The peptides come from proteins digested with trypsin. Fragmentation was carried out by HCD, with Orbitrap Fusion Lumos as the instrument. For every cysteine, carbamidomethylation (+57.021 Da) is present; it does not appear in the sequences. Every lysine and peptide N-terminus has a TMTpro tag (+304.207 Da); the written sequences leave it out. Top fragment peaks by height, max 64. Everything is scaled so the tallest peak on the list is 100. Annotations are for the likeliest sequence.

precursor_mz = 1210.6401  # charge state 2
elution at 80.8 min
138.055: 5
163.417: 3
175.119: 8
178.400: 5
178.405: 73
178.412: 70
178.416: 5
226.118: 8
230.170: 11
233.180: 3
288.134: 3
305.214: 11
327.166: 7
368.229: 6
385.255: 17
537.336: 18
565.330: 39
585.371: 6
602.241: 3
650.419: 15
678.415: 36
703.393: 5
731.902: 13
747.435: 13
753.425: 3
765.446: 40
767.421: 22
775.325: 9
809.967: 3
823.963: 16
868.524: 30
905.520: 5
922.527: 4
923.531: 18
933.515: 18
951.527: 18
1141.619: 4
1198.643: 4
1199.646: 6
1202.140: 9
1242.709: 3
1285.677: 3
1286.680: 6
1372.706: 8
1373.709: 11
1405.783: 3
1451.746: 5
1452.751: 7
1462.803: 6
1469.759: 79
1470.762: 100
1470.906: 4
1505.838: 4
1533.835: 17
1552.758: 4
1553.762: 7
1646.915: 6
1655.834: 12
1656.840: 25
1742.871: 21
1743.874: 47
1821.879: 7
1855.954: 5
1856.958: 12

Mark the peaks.
y(1)+ 175.12, tag ion 305.21, y(3)-NH3+ 368.23, y(3)+ 385.26, a(2)+ 537.34, b(2)+ 565.33, y(5)+ 585.37, a(3)+ 650.42, b(3)+ 678.42, b(4)-H2O+ 747.44, b(4)+ 765.45, y(8)+ 868.52, a(5)+ 923.53, b(5)-H2O+ 933.52, b(5)+ 951.53, y(11)+ 1141.62, y(12)+ 1198.64, precursor-NH3++ 1202.14, y(13)+ 1285.68, y(14)+ 1372.71, y(14)+ isotope 1373.71, y(15)-H2O+ 1451.75, y(15)-H2O+ isotope 1452.75, y(15)+ 1469.76, y(15)+ isotope 1470.76, b(12)+ 1552.76, b(12)+ isotope 1553.76, y(16)+ 1655.83, y(17)+ 1742.87, y(18)+ 1855.95

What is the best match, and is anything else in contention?
PYISWPSSGGSEPSVTVPLR (almost certain, 99%)